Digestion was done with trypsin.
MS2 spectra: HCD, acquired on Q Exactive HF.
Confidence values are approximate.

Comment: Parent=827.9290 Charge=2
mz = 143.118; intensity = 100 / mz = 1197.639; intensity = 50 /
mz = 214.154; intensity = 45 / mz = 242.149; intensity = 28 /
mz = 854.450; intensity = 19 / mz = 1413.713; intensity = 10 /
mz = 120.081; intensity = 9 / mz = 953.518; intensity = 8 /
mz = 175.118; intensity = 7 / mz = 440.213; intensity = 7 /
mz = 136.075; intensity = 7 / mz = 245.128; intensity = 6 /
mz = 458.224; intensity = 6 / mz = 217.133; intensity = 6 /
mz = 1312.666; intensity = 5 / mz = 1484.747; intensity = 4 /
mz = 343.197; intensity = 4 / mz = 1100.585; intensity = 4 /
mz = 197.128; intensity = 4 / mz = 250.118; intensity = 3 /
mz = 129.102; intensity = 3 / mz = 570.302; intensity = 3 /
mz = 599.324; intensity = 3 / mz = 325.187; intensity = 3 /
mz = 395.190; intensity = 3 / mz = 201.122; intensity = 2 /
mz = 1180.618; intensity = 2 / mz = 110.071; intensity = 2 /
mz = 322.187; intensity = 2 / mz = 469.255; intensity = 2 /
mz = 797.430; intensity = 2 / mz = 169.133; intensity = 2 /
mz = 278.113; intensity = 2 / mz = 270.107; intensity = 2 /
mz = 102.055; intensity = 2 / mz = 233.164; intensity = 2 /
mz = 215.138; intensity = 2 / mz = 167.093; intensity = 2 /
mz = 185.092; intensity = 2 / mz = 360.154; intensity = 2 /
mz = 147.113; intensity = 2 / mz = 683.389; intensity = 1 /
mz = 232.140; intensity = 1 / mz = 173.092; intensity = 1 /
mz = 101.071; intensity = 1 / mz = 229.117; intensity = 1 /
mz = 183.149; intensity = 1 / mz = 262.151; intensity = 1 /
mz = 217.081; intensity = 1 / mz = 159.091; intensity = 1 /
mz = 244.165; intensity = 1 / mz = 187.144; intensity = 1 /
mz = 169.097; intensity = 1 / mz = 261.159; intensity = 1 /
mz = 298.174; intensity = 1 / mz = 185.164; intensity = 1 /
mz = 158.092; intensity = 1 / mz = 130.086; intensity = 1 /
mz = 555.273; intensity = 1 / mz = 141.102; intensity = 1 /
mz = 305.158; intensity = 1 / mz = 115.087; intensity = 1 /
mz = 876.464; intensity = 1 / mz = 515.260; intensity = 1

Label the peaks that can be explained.
175.118 -> y1+ +R, 322.187 -> y2+ +F, 469.255 -> y3+ +F, 570.302 -> y4+ +T, 683.389 -> y5+ +L, 797.430 -> y6+ +N, 854.450 -> y7+ +G, 953.518 -> y8+ +V, 1100.585 -> y9+ +F, 1197.639 -> y10+ +P, 599.324 -> y10++, 1312.666 -> y11+ +D, 1413.713 -> y12+ +T, 1484.747 -> y13+ +A, 242.149 -> b2+ +(+57.02)-IA, 343.197 -> b3+ +T, 458.224 -> b4+ +D, 555.273 -> b5+ +P, 158.092 -> y1-NH3+, 305.158 -> y2-NH3+, 1180.618 -> y10-NH3+, 325.187 -> b3-H2O+, 440.213 -> b4-H2O+, 143.118 -> a1+, 214.154 -> a2+, 173.092 -> internal AT, 187.144 -> internal LT-CO, 197.128 -> internal LT-H2O, 215.138 -> internal LT, 217.081 -> internal TD, 217.133 -> internal PF-CO, 245.128 -> internal PF, 360.154 -> internal DPF, 515.260 -> internal PFVGN, 120.081 -> imm(F)

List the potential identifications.
(+57.02)-IATDPFVGNLTFFR
Confidence: very likely

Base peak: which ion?
m/z 143.118 = a1+; the first residue (I), charge 1+, minus CO.

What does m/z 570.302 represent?
The signal at m/z 570.302 corresponds to y4+, namely the last 4 residues (TFFR), charge 1+.

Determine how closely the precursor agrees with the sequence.
The mass error is -4.9 ppm, as the calculated m/z is 827.9330.

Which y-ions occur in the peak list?
y1, y2, y3, y4, y5, y6, y7, y8, y9, y10, y11, y12 and y13.